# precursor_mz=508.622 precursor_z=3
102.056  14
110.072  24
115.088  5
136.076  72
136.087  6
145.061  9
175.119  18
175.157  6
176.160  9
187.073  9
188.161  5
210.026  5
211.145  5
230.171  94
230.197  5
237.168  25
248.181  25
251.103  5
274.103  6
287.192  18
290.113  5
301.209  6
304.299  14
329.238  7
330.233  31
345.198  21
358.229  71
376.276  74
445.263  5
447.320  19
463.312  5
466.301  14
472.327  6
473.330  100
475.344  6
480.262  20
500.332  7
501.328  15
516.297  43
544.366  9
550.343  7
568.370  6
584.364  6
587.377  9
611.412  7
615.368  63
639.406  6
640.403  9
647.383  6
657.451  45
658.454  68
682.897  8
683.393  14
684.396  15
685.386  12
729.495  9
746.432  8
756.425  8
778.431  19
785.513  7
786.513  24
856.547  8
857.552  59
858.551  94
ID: [+229.1629]-ASGAVYSGEPK[+229.1629] - 0.98
Modifications: a TMT 6/10/11-plex tag on the N-terminus and a TMT 6/10/11-plex tag on K11
Molecular formula: C62[13C]8H112N14[15N]2O21
Matched intensity: 40%
Cleavages seen: 7 of 10
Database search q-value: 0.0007
Taxon: Rattus norvegicus
Precursor neutral mass: 1522.844 Da
Explained peaks: 376.276 = y1; 473.330 = y2; 237.168 = y2^2+; 746.432 = y5; 301.209 = b1; 445.263 = b3; 516.297 = b4; 615.368 = b5; 778.431 = b6; 584.364 = y3-H2O; 587.377 = a5; 274.103 = int(SGE); 102.056 = imm E; 136.076 = imm Y; 230.171 = whole tag

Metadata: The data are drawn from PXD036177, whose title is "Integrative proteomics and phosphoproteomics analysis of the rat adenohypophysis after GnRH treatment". The analysed material came from Rattus norvegicus. Conditions of this sample: material: adenohypophysis; multiplexed conditions: negative control and GnRH (gonadorelin) treated. The digestion used trypsin. The instrument in this experiment was Q Exactive HF; ions were fragmented by HCD.